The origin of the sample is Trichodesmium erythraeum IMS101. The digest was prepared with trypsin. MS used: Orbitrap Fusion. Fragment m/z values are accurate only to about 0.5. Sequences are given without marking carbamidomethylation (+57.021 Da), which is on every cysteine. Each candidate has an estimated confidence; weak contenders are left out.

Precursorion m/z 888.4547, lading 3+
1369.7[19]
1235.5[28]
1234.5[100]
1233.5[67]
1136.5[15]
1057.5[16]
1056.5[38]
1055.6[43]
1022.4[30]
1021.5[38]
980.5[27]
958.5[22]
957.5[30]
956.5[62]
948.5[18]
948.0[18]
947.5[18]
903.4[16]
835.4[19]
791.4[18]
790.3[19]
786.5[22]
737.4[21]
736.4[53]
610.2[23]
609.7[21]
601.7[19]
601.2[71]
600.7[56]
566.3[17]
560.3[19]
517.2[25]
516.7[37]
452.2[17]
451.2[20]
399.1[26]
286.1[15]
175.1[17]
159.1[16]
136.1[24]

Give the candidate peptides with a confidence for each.
DSTVIHHIEVSLVPDWVGLDFER, 0.98

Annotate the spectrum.
159.1 Imm-W
175.1 y1
286.1 b3-H2O or y2-H2O
451.2 y3
516.7 b9++
566.3 y4
600.7 b11-H2O++
609.7 b11++
736.4 y6
737.4 y6 isotope
790.3 b7
835.4 y7
903.4 b8
1021.5 y8
1022.4 y8 isotope
1136.5 y9
1233.5 y10

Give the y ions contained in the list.
y1, y3, y4, y6, y7, y8, y9 and y10.